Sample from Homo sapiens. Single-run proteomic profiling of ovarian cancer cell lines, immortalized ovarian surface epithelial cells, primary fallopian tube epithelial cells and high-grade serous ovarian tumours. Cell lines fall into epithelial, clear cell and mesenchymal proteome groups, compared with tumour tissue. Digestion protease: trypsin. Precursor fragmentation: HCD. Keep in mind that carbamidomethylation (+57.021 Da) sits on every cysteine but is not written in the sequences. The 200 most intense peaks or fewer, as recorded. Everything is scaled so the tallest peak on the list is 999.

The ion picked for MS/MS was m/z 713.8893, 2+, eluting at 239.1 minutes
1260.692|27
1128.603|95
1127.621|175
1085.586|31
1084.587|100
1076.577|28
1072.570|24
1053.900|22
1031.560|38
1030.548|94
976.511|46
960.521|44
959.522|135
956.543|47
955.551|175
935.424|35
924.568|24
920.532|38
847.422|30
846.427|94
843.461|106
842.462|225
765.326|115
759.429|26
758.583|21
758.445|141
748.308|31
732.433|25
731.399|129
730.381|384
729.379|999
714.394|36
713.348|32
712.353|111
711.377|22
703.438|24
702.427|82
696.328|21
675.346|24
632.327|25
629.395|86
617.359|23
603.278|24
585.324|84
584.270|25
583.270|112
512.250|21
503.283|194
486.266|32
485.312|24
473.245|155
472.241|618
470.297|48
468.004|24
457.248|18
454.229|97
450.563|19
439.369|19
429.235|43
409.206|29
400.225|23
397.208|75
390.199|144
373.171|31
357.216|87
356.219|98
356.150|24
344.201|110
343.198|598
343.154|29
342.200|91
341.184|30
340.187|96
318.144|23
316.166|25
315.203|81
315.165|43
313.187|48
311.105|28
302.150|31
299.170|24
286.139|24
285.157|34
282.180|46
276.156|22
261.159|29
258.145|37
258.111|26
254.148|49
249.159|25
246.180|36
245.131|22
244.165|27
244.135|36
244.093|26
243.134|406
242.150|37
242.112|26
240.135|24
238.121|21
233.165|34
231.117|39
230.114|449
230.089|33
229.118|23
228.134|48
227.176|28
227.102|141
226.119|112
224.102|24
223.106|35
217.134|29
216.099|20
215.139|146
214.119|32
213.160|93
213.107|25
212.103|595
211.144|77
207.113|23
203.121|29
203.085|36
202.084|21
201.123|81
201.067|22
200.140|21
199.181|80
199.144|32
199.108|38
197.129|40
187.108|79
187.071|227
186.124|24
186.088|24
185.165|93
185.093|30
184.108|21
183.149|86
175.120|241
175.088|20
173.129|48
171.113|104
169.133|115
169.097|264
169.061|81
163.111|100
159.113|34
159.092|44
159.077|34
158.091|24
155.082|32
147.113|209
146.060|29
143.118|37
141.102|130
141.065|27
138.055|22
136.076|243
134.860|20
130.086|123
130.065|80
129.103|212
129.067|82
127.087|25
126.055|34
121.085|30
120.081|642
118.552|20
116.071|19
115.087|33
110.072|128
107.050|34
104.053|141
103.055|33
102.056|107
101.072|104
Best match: [Carbamyl]-SVLELIPELNEK, 0.90
PTMs: carbamylation on the N-terminus
Intensity explained: 43%
Organism: Homo sapiens
Precursor neutral mass: 1425.764 Da
Residues the ladder does not order: S1-V2
Annotation: 147.113 -> y1 | 276.156 -> y2 | 390.199 -> y3 | 503.283 -> y4 | 632.327 -> y5 | 729.379 -> y6 | 842.462 -> y7 | 955.551 -> y8 | 1084.587 -> y9 | 230.114 -> b2 | 343.198 -> b3 | 472.241 -> b4 | 585.324 -> b5 | 129.103 -> y1-H2O | 130.086 -> y1-NH3 | 258.145 -> y2-H2O | 373.171 -> y3-NH3 | 212.103 -> b2-H2O | 454.229 -> b4-H2O | 315.203 -> a3 | 340.187 -> internal IPE | 342.200 -> internal VLE | 356.219 -> internal LEL | 583.270 -> internal PELNE | 102.056 -> immonium E | 213.107 -> b2-H2O isotope | 231.117 -> b2 isotope | 344.201 -> b3 isotope | 473.245 -> b4 isotope | 584.270 -> internal PELNE isotope | 730.381 -> y6 isotope | 843.461 -> y7 isotope | 1085.586 -> y9 isotope